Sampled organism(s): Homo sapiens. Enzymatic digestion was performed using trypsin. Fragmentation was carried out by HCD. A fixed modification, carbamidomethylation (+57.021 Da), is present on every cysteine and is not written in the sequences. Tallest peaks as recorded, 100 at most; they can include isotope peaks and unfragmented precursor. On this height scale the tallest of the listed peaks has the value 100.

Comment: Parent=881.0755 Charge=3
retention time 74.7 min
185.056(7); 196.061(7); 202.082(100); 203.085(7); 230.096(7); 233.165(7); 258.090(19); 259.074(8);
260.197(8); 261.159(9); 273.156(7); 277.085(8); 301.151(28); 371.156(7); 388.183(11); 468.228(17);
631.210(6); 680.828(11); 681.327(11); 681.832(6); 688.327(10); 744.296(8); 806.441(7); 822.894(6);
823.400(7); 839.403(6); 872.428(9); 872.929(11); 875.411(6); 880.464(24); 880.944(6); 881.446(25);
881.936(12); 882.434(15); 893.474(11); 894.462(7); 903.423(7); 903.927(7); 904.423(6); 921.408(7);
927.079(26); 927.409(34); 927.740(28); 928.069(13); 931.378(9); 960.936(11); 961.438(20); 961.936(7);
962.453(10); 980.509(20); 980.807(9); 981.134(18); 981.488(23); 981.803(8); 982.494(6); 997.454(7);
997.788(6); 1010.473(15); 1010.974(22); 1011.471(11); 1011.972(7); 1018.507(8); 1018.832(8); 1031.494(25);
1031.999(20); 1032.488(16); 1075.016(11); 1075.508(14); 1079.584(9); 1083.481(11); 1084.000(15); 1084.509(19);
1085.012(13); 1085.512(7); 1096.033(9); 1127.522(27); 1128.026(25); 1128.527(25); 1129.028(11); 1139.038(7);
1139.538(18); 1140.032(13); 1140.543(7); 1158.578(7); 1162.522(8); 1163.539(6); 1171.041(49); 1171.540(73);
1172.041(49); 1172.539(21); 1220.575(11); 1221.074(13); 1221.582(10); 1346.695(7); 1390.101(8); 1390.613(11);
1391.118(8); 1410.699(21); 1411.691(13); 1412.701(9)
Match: SNVSSFVDEHEPSM(+15.99)VSSSCISVIK
Probability correct: 99%
Formula: C110H177N29O42S2
Calculated monoisotopic mass: 2640.2047 Da
Mass error: -0.0 ppm
Intensity explained: 56%
Bonds covered: 13 of 23
Protein: Nuclear factor interleukin-3-regulated protein (NFIL3, Q16649)
Location: 157-180
Neutral mass: 2640.205 Da
Fragment annotation: 185.056 [b2-NH3+]; 202.082 [b2+]; 203.085 [b2+ M+1]; 260.197 [y2+]; 273.156 [a3+]; 301.151 [b3+]; 371.156 [b4-NH3+]; 388.183 [b4+]; 806.441 [y7+]; 893.474 [y8+]; 903.423 [y16++]; 903.927 [y16++ M+1]; 904.423 [y16++ M+2]; 960.936 [y17++]; 961.438 [y17++ M+1]; 961.936 [y17++ M+2]; 980.509 [y9+]; 1010.473 [y18++]; 1010.974 [y18++ M+1]; 1011.471 [y18++ M+2]; 1011.972 [y18++ M+3]; 1079.584 [y10+]; 1084.000 [y19++]; 1084.509 [y19++ M+1]; 1085.012 [y19++ M+2]; 1085.512 [y19++ M+3]; 1127.522 [y20++]; 1128.026 [y20++ M+1]; 1128.527 [y20++ M+2]; 1129.028 [y20++ M+3]; 1139.038 [y21-CH4SO++]; 1139.538 [y21-CH4SO++ M+1]; 1140.032 [y21-CH4SO++ M+2]; 1140.543 [y21-CH4SO++ M+3]; 1162.522 [y21-NH3++]; 1171.041 [y21++]; 1171.540 [y21++ M+1]; 1172.041 [y21++ M+2]; 1172.539 [y21++ M+3]; 1220.575 [y22++]; 1221.074 [y22++ M+1]; 1221.582 [y22++ M+2]; 1346.695 [y13-CH4SO+]; 1410.699 [y13+]; 1411.691 [y13+ M+1]; 1412.701 [y13+ M+2]